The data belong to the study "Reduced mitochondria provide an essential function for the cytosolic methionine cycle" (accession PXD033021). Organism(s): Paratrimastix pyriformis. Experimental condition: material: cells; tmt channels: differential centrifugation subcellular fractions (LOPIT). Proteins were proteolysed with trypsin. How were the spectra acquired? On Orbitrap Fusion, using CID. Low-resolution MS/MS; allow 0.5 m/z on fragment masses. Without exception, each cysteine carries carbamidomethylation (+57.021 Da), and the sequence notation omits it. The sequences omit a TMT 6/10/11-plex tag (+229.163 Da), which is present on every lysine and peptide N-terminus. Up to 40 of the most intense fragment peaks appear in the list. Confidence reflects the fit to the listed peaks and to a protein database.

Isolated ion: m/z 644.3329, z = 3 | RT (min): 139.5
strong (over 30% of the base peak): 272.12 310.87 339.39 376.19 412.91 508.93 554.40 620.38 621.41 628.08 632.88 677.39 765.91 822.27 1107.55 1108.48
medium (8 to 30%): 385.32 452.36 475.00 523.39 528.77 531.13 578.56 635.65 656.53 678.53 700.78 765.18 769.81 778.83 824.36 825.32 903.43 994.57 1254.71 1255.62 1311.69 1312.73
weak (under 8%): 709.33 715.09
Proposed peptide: YYYDCIFGPFK
Match probability: 0.85
Other contenders: something unlisted [0.15]
Modifications: only the fixed ones
Elemental formula: C89[13C]8H133N15[15N]2O22S
Mass error: +1.4 ppm
Share of listed intensity explained: 65%
Precursor neutral mass: 1929.977 Da
Peak assignments:
y3(2+)	310.87
y4(2+)	339.39
y1	376.19
y5(2+)	412.91
y2	523.39
b6(2+)	554.40
y3	620.38
y3+i	621.41
b7(2+)	628.08
b8(2+)	656.53
y4	677.39
y4+i	678.53
y10(2+) or b10-H2O(2+)	769.81
b10(2+)	778.83
y5	824.36
b5	994.57
b6	1107.55
b6+i	1108.48
b7	1254.71
b7+i	1255.62
b8	1311.69